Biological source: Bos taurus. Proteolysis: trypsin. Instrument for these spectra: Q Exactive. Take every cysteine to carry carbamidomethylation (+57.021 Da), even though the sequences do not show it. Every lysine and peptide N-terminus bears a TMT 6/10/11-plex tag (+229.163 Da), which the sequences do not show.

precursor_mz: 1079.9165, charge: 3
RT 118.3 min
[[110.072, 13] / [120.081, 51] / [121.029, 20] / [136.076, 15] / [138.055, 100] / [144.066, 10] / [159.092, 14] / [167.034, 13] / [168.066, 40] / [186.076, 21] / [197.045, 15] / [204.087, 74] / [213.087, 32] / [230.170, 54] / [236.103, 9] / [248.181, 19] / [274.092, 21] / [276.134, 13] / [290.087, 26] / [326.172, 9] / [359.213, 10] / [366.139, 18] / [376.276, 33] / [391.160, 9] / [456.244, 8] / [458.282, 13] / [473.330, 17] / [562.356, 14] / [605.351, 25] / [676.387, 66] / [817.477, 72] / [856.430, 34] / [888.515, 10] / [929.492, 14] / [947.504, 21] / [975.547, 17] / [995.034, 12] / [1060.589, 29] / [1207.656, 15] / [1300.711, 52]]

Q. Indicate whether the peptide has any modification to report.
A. No.

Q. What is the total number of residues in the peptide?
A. Residue count: 25.

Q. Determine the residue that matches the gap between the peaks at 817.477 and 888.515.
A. Gap: 71.038 | Match: alanine (A) | Residue mass: 71.037

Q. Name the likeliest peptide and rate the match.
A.
- EVFAPSSIFQDNFLIPDISAPGTWK | 99%

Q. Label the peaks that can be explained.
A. [(120.08, "immonium F"), (159.09, "immonium W"), (213.09, "int(PD)"), (230.17, "cleaved tag"), (276.13, "int(FQ)"), (326.17, "int(IPD)"), (359.21, "b_1+"), (376.28, "y_1+"), (391.16, "int(FQD)"), (458.28, "b_2+"), (562.36, "y_2+"), (605.35, "b_3+"), (676.39, "b_4+"), (817.48, "y_5+"), (888.52, "y_6+"), (929.49, "b_7-H2O+"), (947.50, "b_7+"), (975.55, "y_7+"), (1060.59, "b_8+"), (1207.66, "b_9+"), (1300.71, "y_10+")]

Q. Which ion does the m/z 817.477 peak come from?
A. The ion at m/z 817.477 is y_5+, corresponding to the last 5 residues (PGTWK), charge 1+.

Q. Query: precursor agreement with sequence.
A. m/z (calc) = 1079.9127; error = +3.5 ppm.